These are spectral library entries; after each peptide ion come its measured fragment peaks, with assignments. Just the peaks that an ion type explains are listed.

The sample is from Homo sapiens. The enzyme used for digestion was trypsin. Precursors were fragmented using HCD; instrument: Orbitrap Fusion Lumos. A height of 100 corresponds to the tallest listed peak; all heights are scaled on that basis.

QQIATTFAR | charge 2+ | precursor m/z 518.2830
101.071,5 = a1|120.081,15 = F immonium|157.133,13 = int IA-CO|173.092,3 = int AT|175.119,17 = y1|
185.128,10 = int IA|229.129,4 = a2|239.114,25 = b2-H2O|240.098,25 = b2-NH3|242.150,3 = int QI|
246.156,4 = y2|257.125,11 = b2|352.198,6 = b3-H2O|353.183,19 = b3-NH3|370.209,3 = b3|
381.221,3 = y7-H2O²⁺|393.225,7 = y3|424.221,5 = b4-NH3|494.274,23 = y4|509.278,100 = parent-H2O²⁺|
595.321,47 = y5|648.344,8 = y6-H2O|666.358,79 = y6|779.442,63 = y7|907.493,3 = y8
Est. probability: 0.99